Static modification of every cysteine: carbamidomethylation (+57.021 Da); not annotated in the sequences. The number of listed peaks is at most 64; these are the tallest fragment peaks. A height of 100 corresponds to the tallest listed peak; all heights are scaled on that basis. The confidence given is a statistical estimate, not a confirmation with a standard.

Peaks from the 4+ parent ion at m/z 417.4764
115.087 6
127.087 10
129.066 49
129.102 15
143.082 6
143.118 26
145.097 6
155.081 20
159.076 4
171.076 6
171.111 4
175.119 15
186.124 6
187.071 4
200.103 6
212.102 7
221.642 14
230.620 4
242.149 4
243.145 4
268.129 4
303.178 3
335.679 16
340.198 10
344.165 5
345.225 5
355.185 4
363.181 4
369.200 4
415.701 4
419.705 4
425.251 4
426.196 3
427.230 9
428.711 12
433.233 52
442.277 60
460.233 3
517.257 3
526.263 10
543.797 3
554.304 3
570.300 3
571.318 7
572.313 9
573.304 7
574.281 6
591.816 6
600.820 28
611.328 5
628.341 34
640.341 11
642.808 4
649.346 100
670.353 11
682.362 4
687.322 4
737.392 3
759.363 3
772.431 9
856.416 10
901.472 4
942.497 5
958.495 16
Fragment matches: none made
Top hit: unassigned
Measured neutral mass: 1665.876 Da

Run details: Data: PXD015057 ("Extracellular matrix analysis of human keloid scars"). Species sampled: Homo sapiens. Conditions of this sample: material: dermis (de-epithelialized skin); extract: 4 M guanidine hydrochloride (integral ECM fraction). Protease used: trypsin. These spectra were measured on Q Exactive.